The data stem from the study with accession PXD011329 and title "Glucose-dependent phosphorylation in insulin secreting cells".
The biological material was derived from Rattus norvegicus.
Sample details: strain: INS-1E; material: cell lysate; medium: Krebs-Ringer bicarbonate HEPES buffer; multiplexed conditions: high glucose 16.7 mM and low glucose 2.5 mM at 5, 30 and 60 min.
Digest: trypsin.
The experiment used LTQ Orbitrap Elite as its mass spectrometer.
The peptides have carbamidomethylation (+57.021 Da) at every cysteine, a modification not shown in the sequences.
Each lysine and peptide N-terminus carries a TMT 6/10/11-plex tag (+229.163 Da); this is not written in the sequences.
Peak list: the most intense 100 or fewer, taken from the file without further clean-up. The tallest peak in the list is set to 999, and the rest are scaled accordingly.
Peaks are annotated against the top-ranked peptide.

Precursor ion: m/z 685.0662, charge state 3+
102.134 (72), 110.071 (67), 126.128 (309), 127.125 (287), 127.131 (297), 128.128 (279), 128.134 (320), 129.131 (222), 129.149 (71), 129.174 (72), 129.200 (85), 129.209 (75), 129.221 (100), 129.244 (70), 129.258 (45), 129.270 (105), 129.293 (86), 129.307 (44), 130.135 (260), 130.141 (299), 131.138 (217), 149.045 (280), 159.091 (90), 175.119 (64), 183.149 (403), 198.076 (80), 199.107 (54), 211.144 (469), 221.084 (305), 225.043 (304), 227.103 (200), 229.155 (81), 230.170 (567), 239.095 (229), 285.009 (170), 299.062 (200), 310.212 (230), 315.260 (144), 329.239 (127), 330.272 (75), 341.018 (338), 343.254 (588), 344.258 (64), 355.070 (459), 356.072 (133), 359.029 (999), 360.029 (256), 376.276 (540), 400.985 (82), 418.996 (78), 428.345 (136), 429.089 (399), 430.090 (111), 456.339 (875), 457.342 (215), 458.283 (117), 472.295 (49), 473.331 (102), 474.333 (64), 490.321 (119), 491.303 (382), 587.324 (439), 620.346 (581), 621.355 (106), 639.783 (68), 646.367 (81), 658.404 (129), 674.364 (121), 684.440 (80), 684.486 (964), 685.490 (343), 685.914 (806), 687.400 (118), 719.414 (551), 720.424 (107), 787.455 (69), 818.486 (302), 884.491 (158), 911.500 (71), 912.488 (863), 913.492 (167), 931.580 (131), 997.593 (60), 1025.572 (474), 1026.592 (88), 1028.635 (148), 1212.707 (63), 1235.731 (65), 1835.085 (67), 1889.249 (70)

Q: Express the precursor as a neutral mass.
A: From (m/z − 1.00728) × 3 we get 2052.177 Da.

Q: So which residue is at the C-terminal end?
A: Lysine [K].

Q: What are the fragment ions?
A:
m/z 126.128: reporter ion
m/z 127.125: reporter ion
m/z 127.131: reporter ion
m/z 128.128: reporter ion
m/z 128.134: reporter ion
m/z 129.131: reporter ion
m/z 130.135: reporter ion
m/z 130.141: reporter ion
m/z 131.138: reporter ion
m/z 230.170: whole tag
m/z 310.212: int(PLV)
m/z 329.239: b1
m/z 376.276: y1
m/z 458.283: b2
m/z 491.303: y2
m/z 587.324: b3
m/z 620.346: y3
m/z 621.355: y3 isotope
m/z 719.414: y4
m/z 720.424: y4 isotope
m/z 818.486: y5
m/z 884.491: a6
m/z 912.488: b6
m/z 913.492: b6 isotope
m/z 1025.572: b7

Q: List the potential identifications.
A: VEEVPELPLVVEDK
Match confidence: confident, 99%

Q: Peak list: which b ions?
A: b1, b2, b3, b6 and b7.